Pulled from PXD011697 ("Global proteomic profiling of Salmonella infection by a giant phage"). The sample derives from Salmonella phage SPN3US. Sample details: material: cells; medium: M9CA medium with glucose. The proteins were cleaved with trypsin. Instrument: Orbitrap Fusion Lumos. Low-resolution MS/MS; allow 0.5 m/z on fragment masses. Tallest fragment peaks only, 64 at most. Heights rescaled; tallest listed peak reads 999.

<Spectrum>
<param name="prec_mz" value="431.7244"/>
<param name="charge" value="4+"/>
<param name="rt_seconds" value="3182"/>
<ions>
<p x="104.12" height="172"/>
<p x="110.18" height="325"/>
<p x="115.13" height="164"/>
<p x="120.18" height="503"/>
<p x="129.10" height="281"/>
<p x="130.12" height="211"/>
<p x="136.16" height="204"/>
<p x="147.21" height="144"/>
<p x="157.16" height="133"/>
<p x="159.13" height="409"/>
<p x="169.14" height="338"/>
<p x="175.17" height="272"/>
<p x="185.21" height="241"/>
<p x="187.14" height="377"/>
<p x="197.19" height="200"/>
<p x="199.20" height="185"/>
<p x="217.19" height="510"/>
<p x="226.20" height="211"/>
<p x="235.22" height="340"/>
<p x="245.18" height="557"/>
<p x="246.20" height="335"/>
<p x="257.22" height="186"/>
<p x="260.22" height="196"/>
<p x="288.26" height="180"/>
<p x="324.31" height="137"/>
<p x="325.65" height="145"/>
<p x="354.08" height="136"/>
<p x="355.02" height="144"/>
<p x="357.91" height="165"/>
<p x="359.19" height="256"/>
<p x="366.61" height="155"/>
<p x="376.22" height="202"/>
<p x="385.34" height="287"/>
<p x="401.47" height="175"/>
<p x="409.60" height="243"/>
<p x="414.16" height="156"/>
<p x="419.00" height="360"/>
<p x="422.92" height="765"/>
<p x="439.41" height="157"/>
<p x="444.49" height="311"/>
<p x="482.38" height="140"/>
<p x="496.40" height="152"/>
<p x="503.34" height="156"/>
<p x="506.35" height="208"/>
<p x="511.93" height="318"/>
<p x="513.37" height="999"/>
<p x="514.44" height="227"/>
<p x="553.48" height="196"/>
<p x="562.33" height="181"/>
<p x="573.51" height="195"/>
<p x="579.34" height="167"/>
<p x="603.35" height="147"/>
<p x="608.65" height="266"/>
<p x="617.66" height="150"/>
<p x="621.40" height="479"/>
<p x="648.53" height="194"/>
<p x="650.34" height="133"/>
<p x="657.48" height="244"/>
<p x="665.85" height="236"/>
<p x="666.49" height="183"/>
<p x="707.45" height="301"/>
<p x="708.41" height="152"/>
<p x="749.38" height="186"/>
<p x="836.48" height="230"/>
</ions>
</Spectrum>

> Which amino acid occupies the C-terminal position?
That is lysine (K).

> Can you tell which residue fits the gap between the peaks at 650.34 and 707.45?
Difference 57.11, in line with glycine (G) (residue mass 57.02).

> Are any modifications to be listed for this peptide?
No.

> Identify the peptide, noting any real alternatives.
{"IMMPQTWEGHPLRK": 0.99}

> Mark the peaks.
513.37 [y4] | 245.18 [b2] | 217.19 [a2] | 159.13 [imm(W)] | 419.00 [y7++] | 110.18 [imm(H)] | 511.93 [y8++] | 444.49 [b7++ or y11-H2O+++] | 707.45 [y6] | 129.10 [y1-H2O] | 836.48 [y7] | 514.44 [y4 isotope] | 376.22 [b3] | 562.33 [y9++] | 104.12 [imm(M)] | 708.41 [y6 isotope] | 147.21 [y1] | 650.34 [y5]

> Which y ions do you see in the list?
y1, y4, y5, y6, y7, y8 and y9.